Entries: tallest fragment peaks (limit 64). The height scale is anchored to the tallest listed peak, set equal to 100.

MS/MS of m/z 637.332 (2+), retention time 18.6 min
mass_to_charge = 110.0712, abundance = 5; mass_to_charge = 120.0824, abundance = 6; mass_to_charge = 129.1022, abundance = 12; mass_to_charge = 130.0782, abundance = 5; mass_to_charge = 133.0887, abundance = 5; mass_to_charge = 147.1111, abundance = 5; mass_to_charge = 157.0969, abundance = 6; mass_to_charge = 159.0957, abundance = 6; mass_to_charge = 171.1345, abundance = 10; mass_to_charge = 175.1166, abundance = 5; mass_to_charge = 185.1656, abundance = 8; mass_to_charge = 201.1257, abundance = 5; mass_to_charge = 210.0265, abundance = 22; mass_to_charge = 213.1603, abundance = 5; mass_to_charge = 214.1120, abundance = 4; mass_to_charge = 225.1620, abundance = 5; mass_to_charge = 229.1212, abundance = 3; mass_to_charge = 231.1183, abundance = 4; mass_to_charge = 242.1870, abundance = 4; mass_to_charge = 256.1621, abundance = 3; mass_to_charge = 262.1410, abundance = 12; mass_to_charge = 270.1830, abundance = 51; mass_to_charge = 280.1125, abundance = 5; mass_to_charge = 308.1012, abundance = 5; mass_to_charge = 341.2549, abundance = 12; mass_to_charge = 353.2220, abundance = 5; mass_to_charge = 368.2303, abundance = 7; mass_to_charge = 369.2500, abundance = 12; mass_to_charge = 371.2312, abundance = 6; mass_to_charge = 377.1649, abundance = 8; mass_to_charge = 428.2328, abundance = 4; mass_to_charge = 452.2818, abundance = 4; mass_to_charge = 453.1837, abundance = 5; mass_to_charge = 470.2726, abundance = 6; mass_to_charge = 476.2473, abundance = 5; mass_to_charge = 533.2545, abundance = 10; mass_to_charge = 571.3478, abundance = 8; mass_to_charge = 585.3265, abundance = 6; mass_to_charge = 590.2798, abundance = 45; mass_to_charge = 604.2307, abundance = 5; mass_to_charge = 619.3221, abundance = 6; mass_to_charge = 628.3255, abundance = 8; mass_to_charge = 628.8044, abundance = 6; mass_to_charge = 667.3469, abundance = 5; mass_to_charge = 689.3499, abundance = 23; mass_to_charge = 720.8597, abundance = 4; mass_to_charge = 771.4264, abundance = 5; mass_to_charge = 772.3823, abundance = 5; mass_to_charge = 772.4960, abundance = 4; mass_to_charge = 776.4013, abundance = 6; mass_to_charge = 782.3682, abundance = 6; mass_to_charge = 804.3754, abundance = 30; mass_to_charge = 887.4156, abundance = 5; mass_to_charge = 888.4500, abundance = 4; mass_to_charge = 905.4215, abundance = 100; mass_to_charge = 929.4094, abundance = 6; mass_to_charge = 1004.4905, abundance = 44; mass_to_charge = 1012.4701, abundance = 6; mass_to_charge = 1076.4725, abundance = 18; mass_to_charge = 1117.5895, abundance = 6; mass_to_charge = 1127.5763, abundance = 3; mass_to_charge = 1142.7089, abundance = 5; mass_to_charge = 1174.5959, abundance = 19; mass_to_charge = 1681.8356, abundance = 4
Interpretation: VGLVTDVGGVDDK [99%]
Modifications: none
Elemental formula: C54H92N14O21
Backbone bonds with an ion: 11 of 12
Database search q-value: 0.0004
Interpreted peaks: {"a2": 129.1022, "y1": 147.1111, "b2": 157.0969, "LV-CO internal": 185.1656, "VT internal": 201.1257, "LV internal": 213.1603, "a3": 242.1870, "y2": 262.1410, "b3": 270.1830, "a4": 341.2549, "b4": 369.2500, "GLVT internal": 371.2312, "y3": 377.1649, "b5-H2O": 452.2818, "y5": 533.2545, "b6": 585.3265, "y6": 590.2798, "precursor-H2O^2+": 628.3255, "y7": 689.3499, "y8": 804.3754, "y9-H2O": 887.4156, "y9": 905.4215, "y10": 1004.4905, "y11": 1117.5895, "b12": 1127.5763, "y12": 1174.5959}

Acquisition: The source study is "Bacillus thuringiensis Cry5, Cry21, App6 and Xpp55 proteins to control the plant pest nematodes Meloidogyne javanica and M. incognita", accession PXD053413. Sample organism: Bacillus thuringiensis. The sample was digested using trypsin. Mass spectrometer used: TripleTOF 6600.